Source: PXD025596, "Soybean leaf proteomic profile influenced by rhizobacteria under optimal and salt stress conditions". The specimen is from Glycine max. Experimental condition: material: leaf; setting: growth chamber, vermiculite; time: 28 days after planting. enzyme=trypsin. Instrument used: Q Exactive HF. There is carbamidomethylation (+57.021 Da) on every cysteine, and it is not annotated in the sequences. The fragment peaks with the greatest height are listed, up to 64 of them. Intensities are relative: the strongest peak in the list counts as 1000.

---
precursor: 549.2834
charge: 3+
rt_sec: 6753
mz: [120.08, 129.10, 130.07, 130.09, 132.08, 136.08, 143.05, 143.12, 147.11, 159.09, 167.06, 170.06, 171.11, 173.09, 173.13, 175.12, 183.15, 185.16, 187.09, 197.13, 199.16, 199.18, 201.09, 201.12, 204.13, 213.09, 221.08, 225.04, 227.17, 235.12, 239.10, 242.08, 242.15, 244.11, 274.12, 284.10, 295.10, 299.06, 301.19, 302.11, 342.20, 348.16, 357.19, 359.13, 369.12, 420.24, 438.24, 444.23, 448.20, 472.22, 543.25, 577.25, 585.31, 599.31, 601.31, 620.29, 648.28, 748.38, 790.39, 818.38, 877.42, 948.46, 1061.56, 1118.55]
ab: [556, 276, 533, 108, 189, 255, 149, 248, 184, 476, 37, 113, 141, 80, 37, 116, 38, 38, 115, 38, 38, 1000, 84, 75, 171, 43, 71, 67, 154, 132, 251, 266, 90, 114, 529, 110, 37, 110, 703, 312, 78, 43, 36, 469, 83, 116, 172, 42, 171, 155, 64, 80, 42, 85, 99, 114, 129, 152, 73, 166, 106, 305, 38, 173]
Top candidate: LIDWGLAEFYHPGK
Confidence in the match: 0.99
PTMs: none | Elemental formula: C80H112N18O20 | Precursor mass error: -1.0 ppm | Observed mass: 1644.828 Da
Peak annotations: 120.08 is immonium F, 129.10 is y1-H2O, 130.09 is y1-NH3, 136.08 is immonium Y, 143.12 is internal-GL-CO, 147.11 is y1, 159.09 is immonium W, 171.11 is internal-GL, 173.09 is internal-AE-CO, 199.18 is a2, 201.09 is internal-AE, 204.13 is y2, 227.17 is b2, 235.12 is internal-HP, 242.15 is internal-GLA, 244.11 is internal-WG, 274.12 is internal-DW-CO, 301.19 is y3, 302.11 is internal-DW, 342.20 is b3, 348.16 is internal-AEF, 357.19 is internal-WGL, 359.13 is internal-DWG, 420.24 is y4-H2O, 438.24 is y4, 448.20 is internal-FYH, 472.22 is internal-IDWG, 585.31 is b5, 601.31 is y5, 748.38 is y6, 877.42 is y7, 948.46 is y8, 1118.55 is y10